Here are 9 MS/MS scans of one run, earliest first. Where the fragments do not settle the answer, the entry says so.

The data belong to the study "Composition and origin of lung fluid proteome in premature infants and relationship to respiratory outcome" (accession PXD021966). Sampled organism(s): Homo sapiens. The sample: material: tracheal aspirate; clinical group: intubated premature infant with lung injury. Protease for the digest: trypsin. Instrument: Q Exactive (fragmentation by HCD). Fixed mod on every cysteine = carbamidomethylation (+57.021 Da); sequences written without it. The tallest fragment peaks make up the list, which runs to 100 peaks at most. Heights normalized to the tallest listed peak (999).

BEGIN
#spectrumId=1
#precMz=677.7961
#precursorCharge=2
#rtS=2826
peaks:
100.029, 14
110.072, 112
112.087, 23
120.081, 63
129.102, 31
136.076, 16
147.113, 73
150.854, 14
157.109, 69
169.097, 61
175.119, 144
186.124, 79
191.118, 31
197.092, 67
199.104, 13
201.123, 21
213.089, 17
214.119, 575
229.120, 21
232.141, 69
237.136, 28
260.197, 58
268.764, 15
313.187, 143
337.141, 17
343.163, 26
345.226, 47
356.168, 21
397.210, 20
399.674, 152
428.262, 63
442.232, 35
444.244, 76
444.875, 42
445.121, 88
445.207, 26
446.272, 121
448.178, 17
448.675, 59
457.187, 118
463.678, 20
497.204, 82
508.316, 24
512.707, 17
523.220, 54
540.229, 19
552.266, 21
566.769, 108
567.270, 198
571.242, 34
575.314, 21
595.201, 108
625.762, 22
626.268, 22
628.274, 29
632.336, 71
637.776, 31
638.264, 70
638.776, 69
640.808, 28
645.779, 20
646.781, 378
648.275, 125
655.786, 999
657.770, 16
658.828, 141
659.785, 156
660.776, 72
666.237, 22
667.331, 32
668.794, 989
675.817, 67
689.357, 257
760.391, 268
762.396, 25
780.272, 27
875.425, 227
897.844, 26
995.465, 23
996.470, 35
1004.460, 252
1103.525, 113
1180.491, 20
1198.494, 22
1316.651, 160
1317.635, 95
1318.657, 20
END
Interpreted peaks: {"y1+ +R": 175.119, "y2+ +G": 232.141, "y3+ +L": 345.226, "y4+ +T": 446.272, "y5+ +E": 575.314, "y6+ +G": 632.336, "y7+ +G": 689.357, "y8+ +A": 760.391, "y9+ +D": 875.425, "y11++ +VE[+37.9469]": 571.242, "b2+ +VN": 214.119, "b3+ +V": 313.187, "b5+ +E[+37.9469]D": 595.201, "b6+ +A": 666.237, "b12+": 1180.491, "y1-H2O+": 157.109, "y4-H2O+": 428.262, "y10-H2O++": 512.707, "b2-NH3+": 197.092, "a2+": 186.124, "prec-H2O++": 668.794, "immonium R-NH3": 112.087}
Hits:
- VNVEDAGGETLGR, carrying a calcium ion in place of two protons (+37.947 Da) at an undetermined site, probability 0.90

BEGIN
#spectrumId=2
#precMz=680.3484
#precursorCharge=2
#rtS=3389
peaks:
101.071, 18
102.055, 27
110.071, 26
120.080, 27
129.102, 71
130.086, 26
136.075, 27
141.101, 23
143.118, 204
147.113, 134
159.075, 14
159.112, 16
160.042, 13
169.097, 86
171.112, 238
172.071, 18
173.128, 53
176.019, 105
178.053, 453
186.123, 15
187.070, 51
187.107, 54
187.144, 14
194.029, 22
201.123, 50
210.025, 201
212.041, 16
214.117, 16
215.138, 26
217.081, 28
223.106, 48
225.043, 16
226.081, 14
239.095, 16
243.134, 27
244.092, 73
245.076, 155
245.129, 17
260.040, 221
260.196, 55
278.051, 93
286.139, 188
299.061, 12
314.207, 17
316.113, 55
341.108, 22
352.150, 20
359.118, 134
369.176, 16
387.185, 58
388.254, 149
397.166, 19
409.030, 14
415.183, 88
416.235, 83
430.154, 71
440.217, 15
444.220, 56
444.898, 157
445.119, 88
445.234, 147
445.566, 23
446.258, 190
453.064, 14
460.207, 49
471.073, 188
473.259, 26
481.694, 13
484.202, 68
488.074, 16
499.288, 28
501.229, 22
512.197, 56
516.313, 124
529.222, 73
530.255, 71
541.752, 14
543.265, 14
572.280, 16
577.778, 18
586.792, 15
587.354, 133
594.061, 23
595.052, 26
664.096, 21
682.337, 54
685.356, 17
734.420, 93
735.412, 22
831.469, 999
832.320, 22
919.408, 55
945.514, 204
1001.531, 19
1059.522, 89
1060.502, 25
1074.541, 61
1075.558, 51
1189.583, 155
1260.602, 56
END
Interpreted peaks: {"y1+ +K": 147.113, "y2+ +L": 260.196, "y4+ +GA": 388.254, "y5+ +Q": 516.313, "y6+ +A": 587.354, "y7+ +F": 734.420, "y8+ +P": 831.469, "y8++": 416.235, "y9+ +N": 945.514, "y9++": 473.259, "y11+ +DE": 1189.583, "b2+ +VA": 171.112, "b3+ +D": 286.139, "b4+ +E": 415.183, "b5+ +N": 529.222, "y1-H2O+": 129.102, "y1-NH3+": 130.086, "y3-NH3+": 314.207, "y5-NH3+": 499.288, "b4-H2O+": 397.166, "b5-NH3+": 512.197, "a2+": 143.118, "a4+": 387.185, "a5+": 501.229, "AD-CO internal": 159.075, "AD internal": 187.070, "DE-CO internal": 217.081, "EN-H2O internal": 226.081, "EN internal": 244.092, "DE internal": 245.076, "PF internal": 245.129, "ADE internal": 316.113, "DEN-H2O internal": 341.108, "DEN internal": 359.118, "ADEN internal": 430.154, "PFAQ internal": 444.220, "PFAQGA internal": 572.280, "immonium Q": 101.071, "immonium E": 102.055, "immonium F": 120.080}
Hits:
- VADENPFAQGALK, probability 0.99
Mass error: -0.6 ppm
Source protein: Gelsolin (GSN, P06396)
Termini: one end was not made by the enzyme
Stretches of unproven order: V1-A2, G10-A11

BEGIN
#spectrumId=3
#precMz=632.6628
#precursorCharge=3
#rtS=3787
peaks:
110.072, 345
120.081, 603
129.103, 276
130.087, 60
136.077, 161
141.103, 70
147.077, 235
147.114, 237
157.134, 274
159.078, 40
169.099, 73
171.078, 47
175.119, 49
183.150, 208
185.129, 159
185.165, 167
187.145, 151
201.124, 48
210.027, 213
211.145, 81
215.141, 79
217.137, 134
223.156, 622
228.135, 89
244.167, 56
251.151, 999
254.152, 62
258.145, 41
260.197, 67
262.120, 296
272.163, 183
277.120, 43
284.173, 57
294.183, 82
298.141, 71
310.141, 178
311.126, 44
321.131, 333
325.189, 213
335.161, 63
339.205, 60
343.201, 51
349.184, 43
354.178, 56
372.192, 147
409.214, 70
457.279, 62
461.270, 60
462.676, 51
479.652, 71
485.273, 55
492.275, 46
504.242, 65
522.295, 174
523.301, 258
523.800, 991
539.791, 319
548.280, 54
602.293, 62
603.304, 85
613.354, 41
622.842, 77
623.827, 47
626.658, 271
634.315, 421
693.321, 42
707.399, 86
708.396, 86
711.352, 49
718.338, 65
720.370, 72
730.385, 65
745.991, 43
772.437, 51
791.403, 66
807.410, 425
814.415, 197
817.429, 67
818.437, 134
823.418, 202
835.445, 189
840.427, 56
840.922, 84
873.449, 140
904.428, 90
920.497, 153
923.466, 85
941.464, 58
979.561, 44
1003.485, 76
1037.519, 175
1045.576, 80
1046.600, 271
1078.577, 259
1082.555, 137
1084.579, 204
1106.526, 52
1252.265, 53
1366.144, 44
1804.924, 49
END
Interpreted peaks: {"y1+ +K": 147.114, "y2+ +L": 260.197, "y6+": 720.370, "y7+ +S": 807.410, "y10+ +LTG": 1078.577, "y10++": 539.791, "b2++ +KK": 129.103, "b7+": 817.429, "b7++": 409.214, "y1-NH3+": 130.087, "prec-NH3+++": 626.658, "immonium F": 120.081, "b7+ M+1": 818.437}
Hits:
- KKSPDFNLTGSQSNMLK at M+1, probability 0.45

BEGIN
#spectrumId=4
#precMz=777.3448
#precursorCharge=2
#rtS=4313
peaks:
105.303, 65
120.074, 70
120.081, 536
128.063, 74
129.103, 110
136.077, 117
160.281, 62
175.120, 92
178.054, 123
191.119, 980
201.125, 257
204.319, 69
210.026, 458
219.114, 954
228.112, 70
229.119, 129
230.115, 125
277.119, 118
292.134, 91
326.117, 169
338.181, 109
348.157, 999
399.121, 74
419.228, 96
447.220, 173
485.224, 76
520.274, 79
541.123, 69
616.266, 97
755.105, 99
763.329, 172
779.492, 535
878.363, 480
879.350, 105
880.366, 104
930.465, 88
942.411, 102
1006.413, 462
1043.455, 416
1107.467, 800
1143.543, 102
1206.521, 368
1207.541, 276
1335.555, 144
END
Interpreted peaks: {"y1+ +R": 175.120, "y2+ +Y": 338.181, "y3+ +M[+15.9949]": 485.224, "y4+ +M": 616.266, "y5+ +F": 763.329, "y6+ +D": 878.363, "y7+ +Q": 1006.413, "y8+ +T": 1107.467, "y9+ +V": 1206.521, "y10+ +E": 1335.555, "b2+ +AF": 219.114, "b3+ +E": 348.157, "b4+ +V": 447.220, "a2+": 191.119, "a4+": 419.228, "VT internal": 201.125, "EV internal": 229.119, "TQ internal": 230.115, "FE internal": 277.119, "immonium F": 120.081, "immonium Y": 136.077}
Hits:
- AFEVTQDFMM[+15.9949]YR, probability 0.85
- AFEVTQDFM[+15.9949]MYR, probability 0.15
The doubt is over which residue is modified.
Mass error: +3.9 ppm
Source protein: Pro-cathepsin H (CTSH, P09668)
Termini: one end was not made by the enzyme
Stretches of unproven order: A1-F2

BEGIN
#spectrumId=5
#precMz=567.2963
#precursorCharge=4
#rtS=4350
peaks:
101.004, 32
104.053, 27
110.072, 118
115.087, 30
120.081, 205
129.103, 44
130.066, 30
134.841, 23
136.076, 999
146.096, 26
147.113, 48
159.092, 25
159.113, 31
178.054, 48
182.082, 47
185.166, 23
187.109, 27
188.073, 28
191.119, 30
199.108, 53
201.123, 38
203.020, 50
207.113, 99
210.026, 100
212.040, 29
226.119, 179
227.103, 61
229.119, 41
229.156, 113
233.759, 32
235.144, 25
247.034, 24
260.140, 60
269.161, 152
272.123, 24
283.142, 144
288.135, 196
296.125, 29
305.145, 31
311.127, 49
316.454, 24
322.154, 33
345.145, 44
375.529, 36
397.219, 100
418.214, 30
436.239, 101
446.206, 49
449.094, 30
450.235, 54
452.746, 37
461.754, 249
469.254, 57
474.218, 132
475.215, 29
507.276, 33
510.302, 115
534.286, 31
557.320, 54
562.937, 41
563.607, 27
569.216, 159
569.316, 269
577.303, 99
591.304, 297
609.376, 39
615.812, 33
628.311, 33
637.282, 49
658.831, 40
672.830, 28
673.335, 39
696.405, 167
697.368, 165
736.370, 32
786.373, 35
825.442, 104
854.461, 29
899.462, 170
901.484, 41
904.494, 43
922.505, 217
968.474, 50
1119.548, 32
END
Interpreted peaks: {"y2+ +HL": 269.161, "y3+ +Q": 397.219, "y4+ +I": 510.302, "y5+ +V": 609.376, "y6+ +S": 696.405, "y7+ +E": 825.442, "y8+ +P": 922.505, "y8++": 461.754, "b7+": 899.462, "b7++": 450.235, "b9+++ +PQ": 375.529, "b10++ +G": 591.304, "b11++ +Y": 672.830, "y8-H2O+": 904.494, "y8-H2O++": 452.746, "y9-H2O++": 534.286, "SV-CO internal": 159.113, "SV internal": 187.109, "PE-CO internal": 199.108, "LD-CO internal": 201.123, "PQ internal": 226.119, "PE internal": 227.103, "LD internal": 229.119, "PQG internal": 283.142, "YPQG internal": 446.206, "immonium H": 110.072, "immonium Y": 136.076, "b11++ M+1": 673.335}
Hits:
- HKLDELYPQGYPESVIQHL, probability 0.98
Mass error: +5.8 ppm
Source protein: Mesothelin (MSLN, Q13421)
Termini: one end was not made by the enzyme
Stretches of unproven order: H1-Y7, P8-Q9, H18-L19

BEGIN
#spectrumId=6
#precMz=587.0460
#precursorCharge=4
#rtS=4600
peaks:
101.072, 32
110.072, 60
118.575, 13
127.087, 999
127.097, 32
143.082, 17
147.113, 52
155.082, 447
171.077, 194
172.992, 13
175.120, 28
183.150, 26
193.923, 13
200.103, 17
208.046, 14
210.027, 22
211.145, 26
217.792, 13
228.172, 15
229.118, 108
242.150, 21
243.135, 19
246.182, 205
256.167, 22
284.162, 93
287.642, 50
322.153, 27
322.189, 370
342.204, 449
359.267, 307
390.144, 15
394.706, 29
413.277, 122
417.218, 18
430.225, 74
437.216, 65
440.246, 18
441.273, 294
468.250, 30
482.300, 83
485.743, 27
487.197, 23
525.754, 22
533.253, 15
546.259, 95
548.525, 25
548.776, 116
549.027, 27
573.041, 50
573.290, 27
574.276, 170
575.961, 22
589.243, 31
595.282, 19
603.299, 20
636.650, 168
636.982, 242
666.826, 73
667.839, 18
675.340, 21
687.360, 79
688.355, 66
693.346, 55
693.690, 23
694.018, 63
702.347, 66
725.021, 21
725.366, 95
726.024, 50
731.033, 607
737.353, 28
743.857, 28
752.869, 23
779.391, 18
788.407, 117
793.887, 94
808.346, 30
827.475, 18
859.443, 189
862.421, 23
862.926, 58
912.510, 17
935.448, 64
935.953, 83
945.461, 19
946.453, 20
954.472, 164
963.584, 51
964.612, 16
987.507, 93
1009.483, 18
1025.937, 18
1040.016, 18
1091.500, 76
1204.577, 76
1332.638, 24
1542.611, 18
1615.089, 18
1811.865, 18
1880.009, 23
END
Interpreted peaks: -
Hits: not identified

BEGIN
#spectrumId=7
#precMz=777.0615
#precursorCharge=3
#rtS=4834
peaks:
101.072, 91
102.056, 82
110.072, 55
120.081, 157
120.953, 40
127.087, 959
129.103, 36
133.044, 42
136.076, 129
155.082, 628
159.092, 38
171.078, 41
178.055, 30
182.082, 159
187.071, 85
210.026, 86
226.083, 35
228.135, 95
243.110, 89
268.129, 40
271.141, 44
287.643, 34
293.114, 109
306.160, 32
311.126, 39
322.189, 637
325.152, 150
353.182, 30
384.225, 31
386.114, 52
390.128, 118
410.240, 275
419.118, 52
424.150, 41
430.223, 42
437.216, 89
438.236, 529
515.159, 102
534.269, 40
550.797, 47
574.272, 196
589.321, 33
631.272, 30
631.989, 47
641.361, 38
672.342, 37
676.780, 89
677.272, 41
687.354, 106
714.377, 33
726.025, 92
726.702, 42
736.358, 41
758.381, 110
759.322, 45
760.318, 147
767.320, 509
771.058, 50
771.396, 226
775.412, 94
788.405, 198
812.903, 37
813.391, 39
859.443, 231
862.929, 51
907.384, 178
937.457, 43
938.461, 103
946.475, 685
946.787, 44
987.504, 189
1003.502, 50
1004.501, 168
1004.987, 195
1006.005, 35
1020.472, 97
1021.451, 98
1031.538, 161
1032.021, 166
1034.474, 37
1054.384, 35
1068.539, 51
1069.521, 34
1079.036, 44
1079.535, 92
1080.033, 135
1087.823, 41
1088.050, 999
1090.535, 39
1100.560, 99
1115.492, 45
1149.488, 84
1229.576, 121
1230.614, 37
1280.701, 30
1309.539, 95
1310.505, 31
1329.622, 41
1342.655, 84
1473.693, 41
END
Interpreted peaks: {"y2+ +FR": 322.189, "y3+ +D": 437.216, "y4+ +H": 574.272, "y4++": 287.643, "y5+ +L": 687.354, "y6+ +T": 788.405, "y7+ +A": 859.443, "y7++": 430.223, "y8+ +Q": 987.504, "y9++ +L": 550.797, "y12+ +DEE": 1473.693, "y16++": 946.475, "y18++ +GL": 1031.538, "y19++ +P[+15.9949]": 1088.050, "b2+ +GP": 155.082, "b3+ +P[+15.9949]": 268.129, "b4+ +G": 325.152, "b5+ +L": 438.236, "b12+": 1229.576, "b13+ +L": 1342.655, "b15++ +QA": 771.396, "b19++": 1004.501, "y16-H2O++": 937.457, "y19-H2O++": 1079.036, "y19-NH3++": 1079.535, "b16-H2O++": 812.903, "b16-NH3++": 813.391, "b18-NH3++": 938.461, "b20-NH3++": 1069.521, "a2+": 127.087, "a5+": 410.240, "prec-H2O+++": 771.058, "P[+15.9949]G internal": 171.078, "PAHLD internal": 534.269, "immonium Q": 101.072, "immonium E": 102.056, "immonium H": 110.072, "immonium F": 120.081, "y19-NH3++ M+1": 1080.033}
Hits:
- GPP[+15.9949]GLPAHLDEELQATLHDFR, probability 0.75

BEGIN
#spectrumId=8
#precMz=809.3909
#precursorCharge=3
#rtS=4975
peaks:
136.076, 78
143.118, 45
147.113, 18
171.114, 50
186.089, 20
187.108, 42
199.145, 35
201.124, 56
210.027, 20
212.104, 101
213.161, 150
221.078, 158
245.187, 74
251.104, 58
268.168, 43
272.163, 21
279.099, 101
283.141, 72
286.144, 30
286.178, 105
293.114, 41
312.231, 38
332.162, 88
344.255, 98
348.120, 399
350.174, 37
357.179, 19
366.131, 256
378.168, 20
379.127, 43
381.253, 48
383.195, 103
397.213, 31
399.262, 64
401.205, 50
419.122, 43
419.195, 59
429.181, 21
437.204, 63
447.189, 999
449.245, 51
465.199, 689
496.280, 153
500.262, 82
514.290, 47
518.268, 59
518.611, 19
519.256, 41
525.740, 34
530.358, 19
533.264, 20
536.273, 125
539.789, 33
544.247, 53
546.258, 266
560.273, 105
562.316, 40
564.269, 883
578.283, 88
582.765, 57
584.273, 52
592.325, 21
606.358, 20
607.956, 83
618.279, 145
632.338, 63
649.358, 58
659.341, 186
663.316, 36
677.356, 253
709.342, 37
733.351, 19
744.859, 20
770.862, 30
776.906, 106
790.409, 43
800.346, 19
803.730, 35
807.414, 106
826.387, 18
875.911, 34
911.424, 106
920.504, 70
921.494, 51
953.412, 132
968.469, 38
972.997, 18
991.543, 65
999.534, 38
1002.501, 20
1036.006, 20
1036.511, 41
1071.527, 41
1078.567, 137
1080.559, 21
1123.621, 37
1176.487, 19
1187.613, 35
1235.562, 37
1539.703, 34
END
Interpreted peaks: {"y2+ +SD": 221.078, "y8+": 790.409, "b2+ +VA": 171.114, "b3+ +D": 286.144, "b4+ +A": 357.179, "b15+": 1539.703, "b17++ +PN": 875.911, "b18++ +A": 911.424, "b20-H2O++": 1002.501, "a2+": 143.118, "prec-NH3+++": 803.730}
Hits:
- VADALTNAVAHVDDM[+15.9949]PNALSALSD, probability 0.40

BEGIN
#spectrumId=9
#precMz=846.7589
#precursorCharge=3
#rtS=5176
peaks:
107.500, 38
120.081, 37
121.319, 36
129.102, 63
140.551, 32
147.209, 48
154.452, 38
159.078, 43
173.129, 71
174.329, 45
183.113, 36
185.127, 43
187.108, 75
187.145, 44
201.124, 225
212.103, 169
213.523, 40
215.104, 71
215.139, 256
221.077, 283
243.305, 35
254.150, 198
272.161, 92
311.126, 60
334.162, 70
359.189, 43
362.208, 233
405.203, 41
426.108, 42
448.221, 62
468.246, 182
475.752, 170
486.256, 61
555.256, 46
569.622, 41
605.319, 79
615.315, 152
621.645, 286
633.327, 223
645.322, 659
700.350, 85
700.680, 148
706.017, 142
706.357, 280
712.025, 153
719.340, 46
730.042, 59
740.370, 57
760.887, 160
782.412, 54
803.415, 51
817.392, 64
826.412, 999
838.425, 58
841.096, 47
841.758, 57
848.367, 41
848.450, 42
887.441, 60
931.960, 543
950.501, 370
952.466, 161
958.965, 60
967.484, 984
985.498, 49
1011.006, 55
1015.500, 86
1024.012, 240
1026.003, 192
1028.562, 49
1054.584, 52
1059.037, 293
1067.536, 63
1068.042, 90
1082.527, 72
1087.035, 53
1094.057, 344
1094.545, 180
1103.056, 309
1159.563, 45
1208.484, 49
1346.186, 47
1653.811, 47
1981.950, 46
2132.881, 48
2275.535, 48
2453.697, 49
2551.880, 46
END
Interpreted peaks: {"y2+ +SD": 221.077, "y3+ +L": 334.162, "y4+ +A": 405.203, "y6+ +LS": 605.319, "y9+ +PNA": 887.441, "b11+": 1054.584, "b15++": 760.887, "b16++ +M": 826.412, "b18++ +PN": 931.960, "b19++ +A": 967.484, "b20++ +L": 1024.012, "b21++ +S": 1067.536, "b22++ +A": 1103.056, "b5-NH3+": 468.246, "b16-H2O++": 817.392, "b19-NH3++": 958.965, "b20-NH3++": 1015.500, "b21-NH3++": 1059.037, "b22-H2O++": 1094.057, "b22-NH3++": 1094.545, "SA internal": 159.078, "LS-CO internal": 173.129, "LS-H2O internal": 183.113, "AL internal": 185.127, "VD-CO internal": 187.108, "LT-CO internal": 187.145, "LS internal": 201.124, "PN internal": 212.103, "VD internal": 215.104, "LT internal": 215.139, "ALS-H2O internal": 254.150, "ALS internal": 272.161, "b21++ M+1": 1068.042}
Hits:
- KVADALTNAVAHVDDMPNALSALSD, probability 0.90
Mass error: +4.6 ppm
Source protein: Hemoglobin subunit alpha (HBA1, P69905)
Termini: one end was not made by the enzyme
Stretches of unproven order: K1-A11, H12-D15, P17-N18, S24-D25